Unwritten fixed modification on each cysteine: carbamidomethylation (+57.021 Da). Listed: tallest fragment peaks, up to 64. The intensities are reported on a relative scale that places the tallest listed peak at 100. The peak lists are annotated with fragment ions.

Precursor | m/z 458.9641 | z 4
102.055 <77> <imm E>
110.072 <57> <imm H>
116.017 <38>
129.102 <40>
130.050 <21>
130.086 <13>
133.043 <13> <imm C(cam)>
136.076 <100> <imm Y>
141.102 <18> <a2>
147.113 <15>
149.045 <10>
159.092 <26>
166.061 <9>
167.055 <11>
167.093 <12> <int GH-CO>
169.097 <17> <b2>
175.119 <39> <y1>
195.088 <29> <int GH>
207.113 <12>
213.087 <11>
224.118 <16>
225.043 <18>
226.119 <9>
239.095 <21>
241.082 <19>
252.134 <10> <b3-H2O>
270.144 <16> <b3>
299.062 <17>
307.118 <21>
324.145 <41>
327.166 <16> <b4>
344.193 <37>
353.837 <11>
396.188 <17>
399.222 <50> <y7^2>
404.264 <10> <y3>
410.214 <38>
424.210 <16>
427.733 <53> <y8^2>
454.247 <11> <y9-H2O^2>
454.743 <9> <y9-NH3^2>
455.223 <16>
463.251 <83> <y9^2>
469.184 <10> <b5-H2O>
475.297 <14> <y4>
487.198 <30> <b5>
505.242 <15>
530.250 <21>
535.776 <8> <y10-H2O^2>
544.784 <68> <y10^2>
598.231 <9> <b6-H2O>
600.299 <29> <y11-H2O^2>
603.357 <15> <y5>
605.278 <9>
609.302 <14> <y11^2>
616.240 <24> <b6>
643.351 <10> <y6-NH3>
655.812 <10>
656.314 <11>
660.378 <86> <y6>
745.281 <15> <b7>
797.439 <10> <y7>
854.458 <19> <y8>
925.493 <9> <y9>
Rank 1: PATGCEEYAGHGQATKR
Chance of being right: 0.99
Modifications: only the fixed ones
Formula: C75H117N25O27S
Monoisotopic mass: 1831.8271 Da
Share of listed intensity explained: 63%
Protein: Golgi-associated RAB2 interactor protein 4 (GARIN4, Q8IYT1)
Location: 91-107

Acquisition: The biological material was derived from Homo sapiens. Proteins were subjected to digestion with trypsin. Fragmentation by HCD.